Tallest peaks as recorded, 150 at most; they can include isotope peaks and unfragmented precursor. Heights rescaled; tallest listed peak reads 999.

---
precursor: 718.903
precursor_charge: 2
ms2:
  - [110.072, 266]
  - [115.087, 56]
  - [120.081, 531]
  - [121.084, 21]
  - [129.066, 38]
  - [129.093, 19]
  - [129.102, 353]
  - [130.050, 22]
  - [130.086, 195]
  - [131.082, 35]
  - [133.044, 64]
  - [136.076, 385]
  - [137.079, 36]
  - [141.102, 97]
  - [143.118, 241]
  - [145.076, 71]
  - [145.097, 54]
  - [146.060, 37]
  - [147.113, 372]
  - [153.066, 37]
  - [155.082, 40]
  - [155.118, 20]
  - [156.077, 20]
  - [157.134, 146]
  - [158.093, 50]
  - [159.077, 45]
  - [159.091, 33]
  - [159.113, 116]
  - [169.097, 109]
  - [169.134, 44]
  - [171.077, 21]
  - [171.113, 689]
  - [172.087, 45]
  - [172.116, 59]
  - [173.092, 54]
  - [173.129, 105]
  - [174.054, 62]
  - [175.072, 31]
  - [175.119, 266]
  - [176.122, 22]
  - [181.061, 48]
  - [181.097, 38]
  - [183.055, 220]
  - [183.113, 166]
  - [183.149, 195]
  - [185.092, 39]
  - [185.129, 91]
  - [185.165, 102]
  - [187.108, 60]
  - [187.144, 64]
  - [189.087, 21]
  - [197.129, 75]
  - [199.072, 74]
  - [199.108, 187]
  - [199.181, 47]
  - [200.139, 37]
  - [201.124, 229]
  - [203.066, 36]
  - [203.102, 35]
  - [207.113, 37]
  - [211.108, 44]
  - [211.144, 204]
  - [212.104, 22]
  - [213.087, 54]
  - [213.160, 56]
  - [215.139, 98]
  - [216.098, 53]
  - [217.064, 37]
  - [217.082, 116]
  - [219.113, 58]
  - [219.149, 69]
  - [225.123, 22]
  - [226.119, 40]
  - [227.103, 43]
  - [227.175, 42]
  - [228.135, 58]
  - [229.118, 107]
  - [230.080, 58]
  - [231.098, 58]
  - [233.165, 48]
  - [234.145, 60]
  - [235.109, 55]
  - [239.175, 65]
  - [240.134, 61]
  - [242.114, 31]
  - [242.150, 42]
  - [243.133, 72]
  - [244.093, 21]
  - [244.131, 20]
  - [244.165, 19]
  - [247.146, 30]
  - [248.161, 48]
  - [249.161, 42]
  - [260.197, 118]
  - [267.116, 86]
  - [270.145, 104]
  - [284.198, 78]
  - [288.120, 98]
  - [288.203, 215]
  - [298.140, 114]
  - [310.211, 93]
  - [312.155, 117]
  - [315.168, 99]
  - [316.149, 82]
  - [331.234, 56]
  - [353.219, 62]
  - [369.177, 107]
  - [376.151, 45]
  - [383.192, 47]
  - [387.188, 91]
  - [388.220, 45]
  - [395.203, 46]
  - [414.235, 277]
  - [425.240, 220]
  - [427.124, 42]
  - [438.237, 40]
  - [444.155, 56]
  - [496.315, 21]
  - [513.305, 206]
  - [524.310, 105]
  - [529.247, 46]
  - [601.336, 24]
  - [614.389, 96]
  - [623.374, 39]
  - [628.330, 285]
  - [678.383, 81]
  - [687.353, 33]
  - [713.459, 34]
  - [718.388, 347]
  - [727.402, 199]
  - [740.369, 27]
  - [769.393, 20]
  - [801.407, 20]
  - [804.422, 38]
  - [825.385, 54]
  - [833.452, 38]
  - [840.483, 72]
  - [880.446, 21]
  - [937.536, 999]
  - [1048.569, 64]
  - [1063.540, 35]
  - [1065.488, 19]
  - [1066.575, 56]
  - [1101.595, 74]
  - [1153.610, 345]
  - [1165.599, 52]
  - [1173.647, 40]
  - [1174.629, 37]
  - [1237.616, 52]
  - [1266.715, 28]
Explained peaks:
147.113,y1
315.168,y3
414.235,y4
513.305,y5
628.330,y6
727.402,y7
840.483,y8
937.536,y9
1066.575,y10
1153.610,y11
171.113,b2
284.198,b3
129.102,y1-H2O
130.086,y1-NH3
200.139,y2-H2O
201.124,y2-NH3
298.140,y3-NH3
1048.569,y10-H2O
353.219,b4-H2O
143.118,a2
310.211,PLV internal
425.240,PLVD internal
524.310,PLVDV internal
623.374,PLVDVV internal
172.116,b2 isotope
Sequences that fit:
1. VAISEPLVDVVD(-h2o)AK, probable
Mods: dehydration on D12
Theoretical neutral mass: 1435.7922 Da
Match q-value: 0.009
Measured neutral mass: 1435.791 Da
Stretches of unproven order: V1-A2, D12-A13

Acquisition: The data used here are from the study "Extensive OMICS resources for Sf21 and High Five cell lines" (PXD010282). Species in the dataset: Spodoptera frugiperda and Trichoplusia ni. Sample details: strain: Sf21; material: cells; extract: tryptic peptides, high pH reversed-phase prefractionated; method: MaxQuant Andromeda peak list, HCD FTMS. The protease used was trypsin. The peak lists were processed by MaxQuant, which moves fragments of known charge to their 1+ m/z.